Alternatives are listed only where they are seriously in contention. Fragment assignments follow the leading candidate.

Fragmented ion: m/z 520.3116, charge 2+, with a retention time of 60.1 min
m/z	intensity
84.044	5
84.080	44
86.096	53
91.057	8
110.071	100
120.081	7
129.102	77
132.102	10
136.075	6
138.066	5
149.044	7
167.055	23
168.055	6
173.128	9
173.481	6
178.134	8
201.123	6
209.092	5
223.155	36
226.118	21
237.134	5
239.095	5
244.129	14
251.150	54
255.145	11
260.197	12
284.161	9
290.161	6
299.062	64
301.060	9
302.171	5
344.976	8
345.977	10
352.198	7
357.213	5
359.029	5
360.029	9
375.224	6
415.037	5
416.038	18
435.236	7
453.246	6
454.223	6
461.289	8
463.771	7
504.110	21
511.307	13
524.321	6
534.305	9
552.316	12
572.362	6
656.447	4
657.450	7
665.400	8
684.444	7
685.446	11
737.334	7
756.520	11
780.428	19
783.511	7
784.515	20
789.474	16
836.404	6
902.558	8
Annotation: 132.102: y_1 | 260.197: y_2 | 375.224: y_3 | 789.474: y_7 | 902.558: y_8 | 251.150: b_2 | 352.198: b_3 | 453.246: b_4 | 552.316: b_5 | 665.400: b_6 | 780.428: b_7 | 357.213: y_3-H2O | 435.236: b_4-H2O | 534.305: b_5-H2O | 223.155: a_2 | 524.321: a_5 | 511.307: parent-H2O++ | 173.128: int TV-CO | 201.123: int TV | 244.129: int DK | 284.161: int TTV-H2O | 302.171: int TTV | 84.080: immonium K-NH3 | 86.096: immonium L/I | 110.071: immonium H
ID: HLTTVLDKL (0.99)
Precursor error: +1.3 ppm
Matched intensity: 50%
Backbone bonds with an ion: 8 of 8
Protein match: Origin recognition complex subunit 3 (ORC3, Q9UBD5)
Protein's organism: Homo sapiens
Observed mass: 1038.609 Da
Order taken from the database: none

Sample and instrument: Taxonomy: Homo sapiens. Sample conditions: run type: fraction series; strain: SK-N-MC expressing HLA-A*02:01; material: cells; health: Ewing sarcoma; treatment: interferon gamma; dose: 100 IU/mL; time: 24 h; extract: HLA class I peptides (bb7.2 immunoprecipitation); fraction: 3. Protease digestion: not performed. Fragment spectra were generated by HCD and measured on Orbitrap Fusion.